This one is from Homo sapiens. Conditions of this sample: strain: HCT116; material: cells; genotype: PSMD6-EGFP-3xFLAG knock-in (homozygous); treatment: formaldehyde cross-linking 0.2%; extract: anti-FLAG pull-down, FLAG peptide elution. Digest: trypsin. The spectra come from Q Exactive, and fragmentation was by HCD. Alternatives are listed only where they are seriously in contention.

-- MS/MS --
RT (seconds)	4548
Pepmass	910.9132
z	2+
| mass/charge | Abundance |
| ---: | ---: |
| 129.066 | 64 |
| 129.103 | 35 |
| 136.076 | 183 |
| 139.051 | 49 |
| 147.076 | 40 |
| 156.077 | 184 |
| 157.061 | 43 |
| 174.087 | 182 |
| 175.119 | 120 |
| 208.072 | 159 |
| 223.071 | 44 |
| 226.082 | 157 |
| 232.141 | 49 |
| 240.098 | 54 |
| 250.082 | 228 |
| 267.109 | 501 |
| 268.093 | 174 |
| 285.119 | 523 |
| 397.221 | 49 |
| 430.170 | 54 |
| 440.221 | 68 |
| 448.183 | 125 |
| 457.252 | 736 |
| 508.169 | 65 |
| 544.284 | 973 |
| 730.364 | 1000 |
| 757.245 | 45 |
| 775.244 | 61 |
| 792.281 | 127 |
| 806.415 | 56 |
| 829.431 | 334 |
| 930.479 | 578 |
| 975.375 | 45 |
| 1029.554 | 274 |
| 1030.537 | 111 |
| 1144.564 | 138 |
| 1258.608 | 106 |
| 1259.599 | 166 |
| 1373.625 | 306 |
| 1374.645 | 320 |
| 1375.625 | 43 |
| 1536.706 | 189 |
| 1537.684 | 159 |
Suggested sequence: [+42.0106]-NQYDNDVTVWSPQGR (confidence 0.80)
Neutral mass: 1819.812 Da
Fragment matches:
a1 129.066
imm(Y) 136.076
b1 157.061
y1 175.119
y2 232.141
b2-H2O 267.109
b2-NH3 268.093
b2 285.119
b3-H2O 430.170
y4-NH3 440.221
b3 448.183
y4 457.252
YDND internal 508.169
y5 544.284
y6 730.364
b6 792.281
y7 829.431
y8 930.479
b8-NH3 975.375
y9 1029.554
y11 1258.608
y13 1536.706